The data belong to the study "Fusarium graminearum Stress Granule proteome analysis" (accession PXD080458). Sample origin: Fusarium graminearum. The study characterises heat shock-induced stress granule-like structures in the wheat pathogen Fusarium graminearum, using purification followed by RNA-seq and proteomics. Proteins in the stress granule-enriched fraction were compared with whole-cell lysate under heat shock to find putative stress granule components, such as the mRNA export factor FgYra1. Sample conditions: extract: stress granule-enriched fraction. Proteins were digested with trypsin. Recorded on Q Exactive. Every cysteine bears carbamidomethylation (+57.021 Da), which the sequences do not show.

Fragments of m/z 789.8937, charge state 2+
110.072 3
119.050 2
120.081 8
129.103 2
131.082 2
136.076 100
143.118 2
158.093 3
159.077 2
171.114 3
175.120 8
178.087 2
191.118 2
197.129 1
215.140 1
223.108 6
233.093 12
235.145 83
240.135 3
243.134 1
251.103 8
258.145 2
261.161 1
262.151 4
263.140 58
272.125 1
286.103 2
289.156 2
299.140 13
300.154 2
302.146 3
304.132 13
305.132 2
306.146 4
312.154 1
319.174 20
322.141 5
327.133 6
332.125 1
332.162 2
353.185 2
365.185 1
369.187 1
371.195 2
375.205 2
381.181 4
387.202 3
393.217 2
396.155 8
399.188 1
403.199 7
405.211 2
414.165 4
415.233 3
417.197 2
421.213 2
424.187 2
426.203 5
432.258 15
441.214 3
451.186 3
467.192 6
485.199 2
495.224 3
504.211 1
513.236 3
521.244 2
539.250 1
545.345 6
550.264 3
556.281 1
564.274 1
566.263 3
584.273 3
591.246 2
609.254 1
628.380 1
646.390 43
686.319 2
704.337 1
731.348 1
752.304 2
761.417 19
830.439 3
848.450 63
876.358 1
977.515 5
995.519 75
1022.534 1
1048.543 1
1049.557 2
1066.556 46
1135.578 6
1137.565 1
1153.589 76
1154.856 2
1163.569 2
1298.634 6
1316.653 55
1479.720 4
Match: VYYSAFSDTIIGSR, probability 99%
Elemental formula: C72H107N17O23 | Calculated mass: 1577.7726 Da | Precursor error: +0.2 ppm | Share of listed intensity explained: 90% | Cleavages seen: 13 of 13 | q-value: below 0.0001 | Order not shown by the fragments: none
Labelled peaks:
m/z 136.076: immonium Y
m/z 235.145: a2
m/z 1153.589: y11
m/z 995.519: y9
m/z 848.450: y8
m/z 263.140: b2
m/z 1316.653: y12
m/z 1066.556: y10
m/z 646.390: y6
m/z 319.174: y3
m/z 761.417: y7
m/z 432.258: y4
m/z 304.132: internal-YSA-H2O
m/z 299.140: internal-YY-CO
m/z 233.093: internal-YS-H2O
m/z 251.103: internal-YS
m/z 396.155: internal-YYS-H2O
m/z 175.120: y1
m/z 120.081: immonium F
m/z 223.108: internal-YS-CO
m/z 327.133: internal-YY
m/z 1135.578: y11-H2O
m/z 1298.634: y12-H2O
m/z 545.345: y5
m/z 426.203: b3
m/z 322.141: internal-YSA
m/z 977.515: y9-H2O
m/z 414.165: internal-YYS
m/z 306.146: internal-SAF
m/z 1479.720: y13
m/z 262.151: y2
m/z 240.135: internal-IGS-H2O
m/z 513.236: b4
m/z 415.233: y4-NH3
m/z 830.439: y8-H2O
m/z 495.224: b4-H2O
m/z 584.273: b5
m/z 451.186: internal-FSDT
m/z 566.263: b5-H2O
m/z 302.146: y3-NH3
m/z 171.114: internal-IG
m/z 158.093: y1-NH3
m/z 258.145: internal-IGS
m/z 143.118: internal-IG-CO
m/z 417.197: internal-SDTI
m/z 159.077: internal-SA
m/z 131.082: internal-SA-CO
m/z 1048.543: y10-H2O
m/z 556.281: a5
m/z 215.140: internal-TI
m/z 197.129: internal-TI-H2O
m/z 731.348: b6
m/z 628.380: y6-H2O